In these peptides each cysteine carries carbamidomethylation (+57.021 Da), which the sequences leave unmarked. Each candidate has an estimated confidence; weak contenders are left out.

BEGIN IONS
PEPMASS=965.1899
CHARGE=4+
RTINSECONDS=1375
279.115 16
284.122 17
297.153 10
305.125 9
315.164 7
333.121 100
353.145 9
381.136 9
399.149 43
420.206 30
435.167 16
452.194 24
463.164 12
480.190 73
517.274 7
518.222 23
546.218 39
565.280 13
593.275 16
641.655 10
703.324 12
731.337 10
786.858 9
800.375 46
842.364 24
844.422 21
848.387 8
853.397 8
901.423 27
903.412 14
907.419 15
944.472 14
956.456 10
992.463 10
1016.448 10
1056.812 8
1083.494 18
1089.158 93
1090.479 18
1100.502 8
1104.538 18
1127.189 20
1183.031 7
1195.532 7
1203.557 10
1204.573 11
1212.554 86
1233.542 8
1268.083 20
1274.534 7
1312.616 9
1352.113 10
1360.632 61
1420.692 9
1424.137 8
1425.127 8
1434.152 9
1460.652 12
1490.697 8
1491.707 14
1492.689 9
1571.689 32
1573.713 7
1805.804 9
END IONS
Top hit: SNMFIPGEDFPAQPQQQHPHPSLEEDTPPADSGEK
Chance of being right: 90%
Next best: none
Error: +0.8 ppm | Backbone bonds with an ion: 15 of 34 | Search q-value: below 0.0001 | From protein: Protocadherin 18 (PCDH18, A0A8C0S7N7) | Taxon: Canis lupus | Measured neutral mass: 3856.730 Da
Explained peaks: 333.121 = b3, 1089.158 = y30^3+, 1212.554 = y22^2+, 480.190 = b4, 1360.632 = y25^2+, 800.375 = y8, 399.149 = int PGED, 546.218 = int PGEDF, 1571.689 = y15, 420.206 = y4, 901.423 = y9, 452.194 = a4, 1268.083 = y23-NH3^2+, 284.122 = int PGE, 593.275 = b5, 279.115 = int MF, 907.419 = y25^3+, 903.412 = y17^2+, 565.280 = a5, 463.164 = b4-NH3, 703.324 = y7, 1352.113 = y25-NH3^2+, 297.153 = int PAQ, 1016.448 = y10, 1203.557 = y22-H2O^2+, 1434.152 = y26^2+, 305.125 = a3, 1805.804 = y17, 1056.812 = y29^3+, 315.164 = y3-H2O, 1274.534 = y12

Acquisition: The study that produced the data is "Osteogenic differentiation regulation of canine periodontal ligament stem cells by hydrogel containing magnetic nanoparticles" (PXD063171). This sample is of Canis lupus lupus origin. Proteins were digested with trypsin. The instrument used was Q Exactive.